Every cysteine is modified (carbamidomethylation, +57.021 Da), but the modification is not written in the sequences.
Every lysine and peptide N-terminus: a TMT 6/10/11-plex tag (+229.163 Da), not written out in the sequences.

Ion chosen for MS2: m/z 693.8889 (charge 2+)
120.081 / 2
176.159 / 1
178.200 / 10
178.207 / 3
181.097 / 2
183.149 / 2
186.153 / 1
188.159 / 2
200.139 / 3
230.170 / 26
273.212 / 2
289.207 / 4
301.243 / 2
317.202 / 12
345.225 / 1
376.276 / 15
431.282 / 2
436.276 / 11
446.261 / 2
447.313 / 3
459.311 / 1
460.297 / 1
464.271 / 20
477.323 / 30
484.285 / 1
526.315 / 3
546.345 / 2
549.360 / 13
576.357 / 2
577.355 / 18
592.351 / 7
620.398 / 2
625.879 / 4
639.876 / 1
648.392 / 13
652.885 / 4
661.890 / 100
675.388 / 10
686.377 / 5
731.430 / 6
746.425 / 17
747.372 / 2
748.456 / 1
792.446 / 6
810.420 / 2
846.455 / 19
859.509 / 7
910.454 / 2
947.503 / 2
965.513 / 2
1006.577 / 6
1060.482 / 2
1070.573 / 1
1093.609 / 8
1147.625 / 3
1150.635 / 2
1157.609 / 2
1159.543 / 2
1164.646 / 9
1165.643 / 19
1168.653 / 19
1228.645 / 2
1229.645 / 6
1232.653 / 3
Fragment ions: y1 +K at 376.276; y2 +T at 477.323; y3 +D at 592.351; y5 +AM(+15.99) at 810.420; y7 +FI at 1070.573; b1 +S at 317.202; b2 +F at 464.271; b3 +I at 577.355; b4 +A at 648.392; b6 +M(+15.99)D at 910.454; y2-18 at 459.311; y2-17 at 460.297; y4-64 at 675.388; y5-64 at 746.425; y6-64 at 859.509; y7-64 at 1006.577; b2-18 at 446.261; b5-64 at 731.430; b6-64 at 846.455; b7-64 at 947.503; a1 at 289.207; a2 at 436.276; a3 at 549.360; a4 at 620.398; parent-64^2 at 661.890; imm. F at 120.081; tag ion at 230.170
Putative peptide: SFIAM(+15.99)DTK (0.99)
Chemical formula: C56[13C]8H105N11[15N]2O18S
Matched intensity: 71%
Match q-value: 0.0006
Protein's organism: Mus musculus
Order taken from the database: none

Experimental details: Taxonomy: Mus musculus. Liver lysed in 8 M urea/TEAB, digested with LysC and trypsin, TMT 10-plex labelled, basic pH reverse-phase fractionation into 24 fractions, each run 2 h on Easy nLC 1200 with Orbitrap Fusion Lumos, HCD MS2. Recorded for this sample: run type: fraction series; material: liver; genotype: Hlcs floxed; time: 24 h fasted; tmt mix: eGFP-injected control and iCre-injected Hlcs liver knockout; fraction: 7. Protease for the digest: trypsin. Fragmentation: HCD; instrument: Orbitrap Fusion Lumos.